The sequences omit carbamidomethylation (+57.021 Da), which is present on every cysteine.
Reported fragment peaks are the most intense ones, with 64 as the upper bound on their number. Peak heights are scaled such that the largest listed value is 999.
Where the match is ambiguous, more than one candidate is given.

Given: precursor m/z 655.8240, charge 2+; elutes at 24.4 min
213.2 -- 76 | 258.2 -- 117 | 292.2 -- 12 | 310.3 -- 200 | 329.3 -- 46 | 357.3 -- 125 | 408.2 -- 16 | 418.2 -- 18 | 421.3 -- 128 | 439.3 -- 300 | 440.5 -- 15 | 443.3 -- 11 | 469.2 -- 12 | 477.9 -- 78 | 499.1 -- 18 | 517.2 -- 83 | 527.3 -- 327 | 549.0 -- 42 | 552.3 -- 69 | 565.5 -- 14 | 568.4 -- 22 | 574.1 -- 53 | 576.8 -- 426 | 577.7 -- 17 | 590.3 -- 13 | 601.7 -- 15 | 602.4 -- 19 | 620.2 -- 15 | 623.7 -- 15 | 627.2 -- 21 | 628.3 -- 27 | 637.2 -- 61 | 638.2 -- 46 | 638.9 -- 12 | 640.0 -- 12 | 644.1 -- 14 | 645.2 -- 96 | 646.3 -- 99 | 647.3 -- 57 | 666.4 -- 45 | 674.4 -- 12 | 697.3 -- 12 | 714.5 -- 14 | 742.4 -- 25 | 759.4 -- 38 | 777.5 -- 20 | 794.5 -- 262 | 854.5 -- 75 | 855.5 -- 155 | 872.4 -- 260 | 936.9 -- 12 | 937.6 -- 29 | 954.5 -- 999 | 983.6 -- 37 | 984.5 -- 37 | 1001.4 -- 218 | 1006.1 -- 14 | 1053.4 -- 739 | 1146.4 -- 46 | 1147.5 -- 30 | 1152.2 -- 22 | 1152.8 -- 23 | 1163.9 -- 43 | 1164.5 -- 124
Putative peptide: SAVVCQNIEYK
Assignment confidence: 99%
Mods: only the fixed ones | Chemical formula: C56H91N15O19S | Calculated mass: 1309.6336 Da | Cleavages seen: 9 of 10 | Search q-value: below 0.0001
Annotated peaks:
| m/z | ion |
|---|---|
| 258.2 | b3+ |
| 310.3 | y2+ |
| 329.3 | a4+ |
| 357.3 | b4+ |
| 421.3 | y3-H2O+ |
| 439.3 | y3+ |
| 477.9 | y7++ |
| 517.2 | b5+ |
| 527.3 | y8++ |
| 552.3 | y4+ |
| 576.8 | y9++ |
| 627.2 | b6-H2O+ |
| 628.3 | b6-NH3+ |
| 645.2 | b6+ |
| 666.4 | y5+ |
| 742.4 | b7-NH3+ |
| 759.4 | b7+ |
| 794.5 | y6+ |
| 854.5 | b8-H2O+ |
| 855.5 | b8-NH3+ |
| 872.4 | b8+ |
| 937.6 | y7-NH3+ |
| 954.5 | y7+ |
| 983.6 | b9-H2O+ |
| 1001.4 | b9+ |
| 1053.4 | y8+ |
| 1164.5 | b10+ |

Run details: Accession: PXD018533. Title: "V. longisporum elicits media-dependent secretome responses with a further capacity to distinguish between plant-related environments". The biological material was derived from Verticillium longisporum. Conditions of this sample: strain: Vl43; material: culture supernatant (exoproteome); medium: simulated xylem medium; time: 4 days in test medium after 4 days pre-culture. Proteolysis was carried out with trypsin. How were the spectra acquired? On LTQ Orbitrap Velos, using CID. Expect fragment mass errors of up to 0.5 m/z.